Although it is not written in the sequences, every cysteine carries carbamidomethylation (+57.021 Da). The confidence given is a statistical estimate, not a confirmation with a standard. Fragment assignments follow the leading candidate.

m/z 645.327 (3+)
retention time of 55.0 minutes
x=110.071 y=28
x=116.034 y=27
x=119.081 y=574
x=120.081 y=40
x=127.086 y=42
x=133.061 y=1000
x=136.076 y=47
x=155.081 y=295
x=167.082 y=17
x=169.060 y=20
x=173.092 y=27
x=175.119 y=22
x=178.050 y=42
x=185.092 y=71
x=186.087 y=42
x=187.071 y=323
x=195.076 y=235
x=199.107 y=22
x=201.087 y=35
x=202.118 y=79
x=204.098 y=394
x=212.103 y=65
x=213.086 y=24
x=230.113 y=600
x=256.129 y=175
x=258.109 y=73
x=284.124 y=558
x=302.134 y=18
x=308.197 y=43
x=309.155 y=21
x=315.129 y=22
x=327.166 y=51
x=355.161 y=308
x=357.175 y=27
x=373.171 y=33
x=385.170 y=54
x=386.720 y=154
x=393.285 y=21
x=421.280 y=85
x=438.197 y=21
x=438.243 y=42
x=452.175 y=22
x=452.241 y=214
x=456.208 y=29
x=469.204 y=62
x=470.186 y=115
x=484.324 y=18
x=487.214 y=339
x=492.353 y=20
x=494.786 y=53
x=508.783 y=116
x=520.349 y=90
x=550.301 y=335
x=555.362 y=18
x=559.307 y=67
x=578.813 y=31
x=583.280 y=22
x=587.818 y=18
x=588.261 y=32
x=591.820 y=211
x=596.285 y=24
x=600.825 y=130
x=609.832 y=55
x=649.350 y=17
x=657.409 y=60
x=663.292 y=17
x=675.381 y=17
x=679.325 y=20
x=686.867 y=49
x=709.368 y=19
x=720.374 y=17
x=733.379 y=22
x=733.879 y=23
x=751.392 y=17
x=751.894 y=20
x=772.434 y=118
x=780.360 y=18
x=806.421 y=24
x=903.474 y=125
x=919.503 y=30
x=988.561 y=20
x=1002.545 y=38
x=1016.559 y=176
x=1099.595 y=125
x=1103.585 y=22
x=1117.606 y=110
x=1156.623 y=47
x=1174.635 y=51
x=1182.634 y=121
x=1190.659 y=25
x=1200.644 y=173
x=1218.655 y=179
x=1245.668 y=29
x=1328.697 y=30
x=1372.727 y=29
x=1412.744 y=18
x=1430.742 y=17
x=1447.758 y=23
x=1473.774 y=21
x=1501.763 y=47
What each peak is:
mz,ion
133.061,y1 +N
204.098,y2 +A
487.214,y5 +PGE
588.261,y6 +T
230.113,b2 +TQ
327.166,b3 +P
1245.668,b11
1447.758,b13 +TT
116.034,y1-17
186.087,y2-18
187.071,y2-17
315.129,y3-18
469.204,y5-18
470.186,y5-17
212.103,b2-18
213.086,b2-17
309.155,b3-18
1328.697,b12-18
1430.742,b13-17
202.118,a2
256.129,TPG internal
258.109,GEA internal
284.124,PGE internal
308.197,PPL internal
355.161,PGEA internal
357.175,TTPG internal
385.170,TPGE internal
421.280,PPLI internal
520.349,PPLIV internal
657.409,PPLIVH internal
675.381,PLIVHD internal
110.071,Imm-H
Interpretation: TQPPLIVHDMLTTPGEAN
Posterior probability: 0.90
Modified residues: none | Molecular formula: C84H136N22O28S | Theoretical neutral mass: 1932.9615 Da | Intensity explained: 50% | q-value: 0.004 | Measured neutral mass: 1932.959 Da | Order not shown by the fragments: T1-Q2, P4-L11, P14-E16

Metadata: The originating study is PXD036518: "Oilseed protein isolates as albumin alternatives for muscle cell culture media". Conditions of this sample: organism: Brassica napus; material: rapeseed protein isolate; extract: alkaline extraction, acid precipitation, soluble at pH 7.2, ultrafiltration 3 kDa. Cleaved with trypsin. Instrument = Orbitrap Exploris 480; fragmentation = HCD.